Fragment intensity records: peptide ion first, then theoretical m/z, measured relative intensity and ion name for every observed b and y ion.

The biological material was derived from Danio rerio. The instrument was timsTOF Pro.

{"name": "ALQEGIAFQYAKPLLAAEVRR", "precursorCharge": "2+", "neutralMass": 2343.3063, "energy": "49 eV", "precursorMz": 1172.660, "peakList": [[313.187, 100, "b3"], [331.220, 72, "y2"], [430.288, 88, "y3"], [499.251, 32, "b5"], [612.335, 31, "b6"], [630.368, 13, "y5"], [683.372, 59, "b7"], [701.405, 13, "y6"], [814.489, 26, "y7"], [830.441, 37, "b8"], [927.573, 32, "y8"], [958.499, 28, "b9"], [1024.626, 68, "y9"], [1121.563, 28, "b10"], [1152.721, 29, "y10"]]}

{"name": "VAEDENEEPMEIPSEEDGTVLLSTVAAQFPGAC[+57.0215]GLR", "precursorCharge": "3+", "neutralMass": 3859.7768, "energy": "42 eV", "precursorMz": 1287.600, "peakList": [[300.155, 49, "b3"], [345.224, 42, "y3"], [505.255, 54, "y4"], [544.225, 10, "b5"], [576.292, 32, "y5"], [623.822, 58, "y12^2+"], [633.314, 47, "y6"], [674.346, 43, "y13^2+"], [717.862, 65, "y14^2+"], [730.366, 100, "y7"], [787.310, 11, "b7"], [830.946, 38, "y16^2+"], [877.435, 89, "y8"], [880.480, 11, "y17^2+"], [916.353, 68, "b8"], [1005.493, 13, "y9"], [1013.406, 11, "b9"], [1076.531, 33, "y10"], [1081.549, 14, "y21^2+"], [1144.446, 11, "b10"], [1147.568, 43, "y11"], [1238.113, 56, "y24^2+"], [1246.636, 32, "y12"], [1273.489, 23, "b11"], [1294.655, 10, "y25^2+"], [1386.573, 25, "b12"]]}

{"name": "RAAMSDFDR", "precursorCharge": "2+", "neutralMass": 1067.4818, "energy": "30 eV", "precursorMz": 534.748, "peakList": [[430.223, 28, "b4"], [437.214, 100, "y3"], [517.255, 37, "b5"], [552.241, 27, "y4"], [632.282, 77, "b6"], [639.273, 25, "y5"], [770.314, 48, "y6"], [779.350, 21, "b7"], [841.351, 21, "y7"], [894.377, 69, "b8"], [912.388, 43, "y8"]]}

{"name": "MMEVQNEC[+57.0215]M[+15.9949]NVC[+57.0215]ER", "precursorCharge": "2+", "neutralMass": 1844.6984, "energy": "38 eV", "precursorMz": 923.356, "peakList": [[263.088, 25, "b2"], [304.162, 44, "y2"], [392.131, 61, "b3"], [464.192, 100, "y3"], [491.199, 70, "b4"], [563.261, 12, "y4"], [619.258, 83, "b5"], [677.304, 46, "y5"], [733.301, 17, "b6"], [824.339, 53, "y6"], [862.343, 20, "b7"], [984.370, 41, "y7"], [1022.374, 9, "b8"], [1113.412, 19, "y8"], [1227.455, 36, "y9"], [1283.452, 24, "b10"], [1355.514, 25, "y10"]]}